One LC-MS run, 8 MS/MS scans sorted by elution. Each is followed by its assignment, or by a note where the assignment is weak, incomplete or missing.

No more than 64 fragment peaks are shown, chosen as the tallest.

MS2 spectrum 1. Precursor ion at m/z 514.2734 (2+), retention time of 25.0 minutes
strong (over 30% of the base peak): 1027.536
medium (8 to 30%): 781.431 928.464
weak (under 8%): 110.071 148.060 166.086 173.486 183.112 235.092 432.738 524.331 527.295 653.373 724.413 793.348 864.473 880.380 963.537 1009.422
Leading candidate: VM[+15.9949]GAEIRHV
ID confidence: toss-up
Other possibilities: VM[+15.9949]GAELRHV - long shot
Fragment matches for the first candidate:
m/z 110.07: imm H
m/z 183.11: b_2-CH4SO
m/z 524.33: y_4
m/z 653.37: y_5
m/z 724.41: y_6
m/z 781.43: y_7
m/z 864.47: y_8-CH4SO
m/z 928.46: y_8
m/z 1027.54: p

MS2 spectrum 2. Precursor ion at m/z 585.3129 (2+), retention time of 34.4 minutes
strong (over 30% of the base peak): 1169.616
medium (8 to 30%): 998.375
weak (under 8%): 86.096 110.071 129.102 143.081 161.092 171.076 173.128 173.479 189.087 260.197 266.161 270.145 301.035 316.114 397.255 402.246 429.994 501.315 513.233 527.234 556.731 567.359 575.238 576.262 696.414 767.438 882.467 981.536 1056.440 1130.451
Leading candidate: STVDAEAVHKL
ID confidence: near certain
Modifications: none
Source protein: DNA mismatch repair protein Msh6 (MSH6, P52701)
Species: Homo sapiens
Residues whose order the peaks leave open: S1-T2, A5-E6, A7-V8, K10-L11
Fragment matches:
m/z 86.10: imm L/I
m/z 110.07: imm H
m/z 161.09: a_2
m/z 171.08: b_2-H2O
m/z 189.09: b_2
m/z 260.20: y_2
m/z 270.15: b_3-H2O
m/z 397.26: y_3
m/z 567.36: y_5
m/z 767.44: y_7
m/z 882.47: y_8
m/z 981.54: y_9
m/z 1169.62: p

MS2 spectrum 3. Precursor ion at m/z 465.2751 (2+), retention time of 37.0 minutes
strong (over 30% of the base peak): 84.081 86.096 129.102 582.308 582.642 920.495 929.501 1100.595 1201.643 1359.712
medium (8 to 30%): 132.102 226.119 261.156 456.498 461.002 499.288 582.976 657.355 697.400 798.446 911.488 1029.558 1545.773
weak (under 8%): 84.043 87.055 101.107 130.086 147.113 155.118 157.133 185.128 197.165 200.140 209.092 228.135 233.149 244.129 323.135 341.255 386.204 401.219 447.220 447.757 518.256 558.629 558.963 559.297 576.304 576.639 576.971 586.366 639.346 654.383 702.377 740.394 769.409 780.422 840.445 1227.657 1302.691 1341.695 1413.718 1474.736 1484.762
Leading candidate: KVLGGNQTL
ID confidence: very likely
Modifications: none
Source protein: Nucleoporin p54 (NUP54, Q7Z3B4)
Species: Homo sapiens
Residues whose order the peaks leave open: K1-V2, G4-Q7
Fragment matches:
m/z 84.04: imm Q-NH3
m/z 84.08: imm K-NH3
m/z 86.10: imm L/I
m/z 87.06: imm N
m/z 101.11: a_1
m/z 132.10: y_1
m/z 233.15: y_2
m/z 341.26: b_3
m/z 697.40: b_7
m/z 702.38: y_7
m/z 798.45: b_8

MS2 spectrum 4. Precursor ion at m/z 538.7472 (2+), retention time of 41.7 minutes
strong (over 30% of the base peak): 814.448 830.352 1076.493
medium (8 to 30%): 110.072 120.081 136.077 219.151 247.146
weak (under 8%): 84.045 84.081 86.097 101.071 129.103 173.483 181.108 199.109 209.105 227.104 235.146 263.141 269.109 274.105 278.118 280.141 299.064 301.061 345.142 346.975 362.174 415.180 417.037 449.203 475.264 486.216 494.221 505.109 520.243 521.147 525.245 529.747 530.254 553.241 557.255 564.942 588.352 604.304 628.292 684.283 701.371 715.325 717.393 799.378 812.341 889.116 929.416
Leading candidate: FVDSAAAHMGA
ID confidence: near certain
Modifications: none
Source protein: Zinc finger protein ZIC 2 (ZIC2, O95409)
Species: Homo sapiens
Residues whose order the peaks leave open: M9-G10
Fragment matches:
m/z 110.07: imm H
m/z 120.08: imm F
m/z 219.15: a_2
m/z 247.15: b_2
m/z 274.11: int DSA
m/z 278.12: y_3
m/z 280.14: int AAH
m/z 345.14: int DSAA
m/z 362.17: b_3
m/z 415.18: y_4
m/z 449.20: b_4
m/z 486.22: y_5
m/z 494.22: b_10++
m/z 520.24: b_5
m/z 529.75: p-H2O++
m/z 557.26: y_6
m/z 628.29: y_7
m/z 715.33: y_8
m/z 799.38: b_8
m/z 812.34: y_9-H2O
m/z 830.35: y_9
m/z 929.42: y_10
m/z 1076.49: p

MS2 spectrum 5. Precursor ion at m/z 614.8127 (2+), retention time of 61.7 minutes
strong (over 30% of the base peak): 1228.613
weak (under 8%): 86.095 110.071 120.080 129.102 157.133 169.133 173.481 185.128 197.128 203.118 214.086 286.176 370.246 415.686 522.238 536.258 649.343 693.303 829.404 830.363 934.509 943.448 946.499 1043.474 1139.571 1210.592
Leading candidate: FM[+15.9949]NGNIHIPVA
ID confidence: near certain
Modifications: oxidation on M2
Source protein: Transcriptional regulator QRICH1 (QRICH1, Q2TAL8)
Species: Homo sapiens
Residues whose order the peaks leave open: F1-M2, N3-I6, P9-V10
Fragment matches:
m/z 86.10: imm L/I
m/z 110.07: imm H
m/z 120.08: imm F
m/z 286.18: y_3
m/z 415.69: b_7++
m/z 693.30: b_6
m/z 830.36: b_7
m/z 934.51: y_9
m/z 943.45: b_8
m/z 1139.57: b_10
m/z 1228.61: p

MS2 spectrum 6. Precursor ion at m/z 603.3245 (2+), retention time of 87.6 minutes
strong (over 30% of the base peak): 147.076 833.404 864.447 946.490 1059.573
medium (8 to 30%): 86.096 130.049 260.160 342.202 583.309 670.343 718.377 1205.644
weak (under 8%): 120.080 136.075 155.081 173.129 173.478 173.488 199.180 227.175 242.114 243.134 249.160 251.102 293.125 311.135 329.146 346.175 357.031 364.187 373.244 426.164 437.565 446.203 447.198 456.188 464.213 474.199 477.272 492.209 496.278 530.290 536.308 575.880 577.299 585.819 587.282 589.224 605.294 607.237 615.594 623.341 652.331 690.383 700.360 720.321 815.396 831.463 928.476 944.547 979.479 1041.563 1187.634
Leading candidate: LLDPGSSYLLQ
ID confidence: near certain
Modifications: none
Source protein: PRKC apoptosis WT1 regulator protein (PAWR, Q96IZ0)
Species: Homo sapiens
Residues whose order the peaks leave open: P4-G5
Fragment matches:
m/z 86.10: imm L/I
m/z 130.05: y_1-NH3
m/z 136.08: imm Y
m/z 147.08: y_1
m/z 155.08: int PG
m/z 199.18: a_2
m/z 227.18: b_2
m/z 242.11: int PGS
m/z 243.13: y_2-NH3
m/z 251.10: int SY
m/z 260.16: y_2
m/z 329.15: int PGSS
m/z 342.20: b_3
m/z 346.18: int SYL-H2O
m/z 364.19: int SYL
m/z 373.24: y_3
m/z 477.27: int SYLL
m/z 492.21: int PGSSY
m/z 496.28: b_5
m/z 536.31: y_4
m/z 583.31: b_6
m/z 605.29: int PGSSYL
m/z 623.34: y_5
m/z 652.33: b_7-H2O
m/z 670.34: b_7
m/z 815.40: b_8-H2O
m/z 833.40: b_8
m/z 864.45: y_8
m/z 928.48: b_9-H2O
m/z 946.49: b_9
m/z 979.48: y_9
m/z 1041.56: b_10-H2O
m/z 1059.57: b_10
m/z 1205.64: p

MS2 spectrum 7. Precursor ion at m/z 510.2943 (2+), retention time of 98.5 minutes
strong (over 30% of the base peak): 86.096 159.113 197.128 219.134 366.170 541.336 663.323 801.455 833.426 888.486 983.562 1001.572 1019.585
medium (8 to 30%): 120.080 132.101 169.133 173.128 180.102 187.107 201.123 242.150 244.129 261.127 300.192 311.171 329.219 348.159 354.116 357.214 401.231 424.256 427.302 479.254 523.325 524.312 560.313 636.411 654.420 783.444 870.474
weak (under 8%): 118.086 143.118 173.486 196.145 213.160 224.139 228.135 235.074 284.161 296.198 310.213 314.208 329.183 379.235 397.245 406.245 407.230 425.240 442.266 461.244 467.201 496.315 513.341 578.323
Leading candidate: QLSLVLM[+15.9949]SL
ID confidence: near certain
Modifications: oxidation on M7
Source protein: Small integral membrane protein 30 (SMIM30, A4D0T7)
Species: Homo sapiens
Residues whose order the peaks leave open: Q1-L2
Fragment matches:
m/z 86.10: imm L/I
m/z 132.10: y_1
m/z 201.12: y_2-H2O
m/z 213.16: int LV
m/z 219.13: y_2
m/z 224.14: b_2-H2O
m/z 235.07: int M[+15.9949]S
m/z 242.15: b_2
m/z 261.13: int LM[+15.9949]
m/z 296.20: int LSL-H2O
m/z 300.19: int SLV
m/z 311.17: b_3-H2O
m/z 314.21: int LSL
m/z 329.18: b_3
m/z 348.16: y_3-H2O
m/z 366.17: y_3
m/z 424.26: b_4-H2O
m/z 425.24: b_4-NH3
m/z 442.27: b_4
m/z 461.24: y_4-H2O
m/z 479.25: y_4
m/z 513.34: a_5
m/z 523.33: b_5-H2O
m/z 524.31: b_5-NH3
m/z 541.34: b_5
m/z 560.31: y_5-H2O
m/z 578.32: y_5
m/z 636.41: b_6-H2O
m/z 654.42: b_6
m/z 783.44: b_7-H2O
m/z 801.46: b_7
m/z 870.47: b_8-H2O
m/z 888.49: b_8
m/z 1019.59: p

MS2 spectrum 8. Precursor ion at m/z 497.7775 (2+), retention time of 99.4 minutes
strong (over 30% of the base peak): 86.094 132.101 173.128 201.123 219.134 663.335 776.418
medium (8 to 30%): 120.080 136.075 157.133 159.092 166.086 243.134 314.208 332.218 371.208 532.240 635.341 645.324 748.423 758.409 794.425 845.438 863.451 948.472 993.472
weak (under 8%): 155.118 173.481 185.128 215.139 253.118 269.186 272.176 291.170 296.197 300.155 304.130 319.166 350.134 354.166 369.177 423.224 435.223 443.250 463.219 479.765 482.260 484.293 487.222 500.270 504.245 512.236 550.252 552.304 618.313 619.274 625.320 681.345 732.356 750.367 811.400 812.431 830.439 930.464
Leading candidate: SLIEGYISI
ID confidence: toss-up
Other possibilities: SLIEGYISL - toss-up
Fragment matches for the first candidate:
m/z 86.09: imm L/I
m/z 132.10: y_1
m/z 136.08: imm Y
m/z 173.13: a_2
m/z 201.12: b_2
m/z 215.14: int IE-CO
m/z 219.13: y_2
m/z 243.13: int IE
m/z 296.20: b_3-H2O
m/z 300.16: int IEG
m/z 314.21: b_3
m/z 332.22: y_3
m/z 350.13: int EGY
m/z 443.25: b_4
m/z 463.22: int IEGY
m/z 482.26: b_5-H2O
m/z 500.27: b_5
m/z 552.30: y_5
m/z 635.34: a_6
m/z 645.32: b_6-H2O
m/z 663.34: b_6
m/z 681.35: y_6
m/z 748.42: a_7
m/z 758.41: b_7-H2O
m/z 776.42: b_7
m/z 794.43: y_7
m/z 845.44: b_8-H2O
m/z 863.45: b_8
Probable second peptide in the scan: ALWIGTTSF (2+, m/z 498.27): y_1 166.09, b_2 185.13, y_2 253.12, y_3 354.17, b_3 371.21, b_4 484.29, y_5 512.24, y_6 625.32, y_7 811.40, b_8 830.44

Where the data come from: Organism(s): Homo sapiens. Recorded for this sample: run type: fraction series; strain: SK-N-MC expressing HLA-A*02:01; material: cells; health: Ewing sarcoma; treatment: untreated; extract: HLA class I peptides (bb7.2 immunoprecipitation); fraction: 4. The workflow contained no protease digestion step. Instrument: Orbitrap Fusion.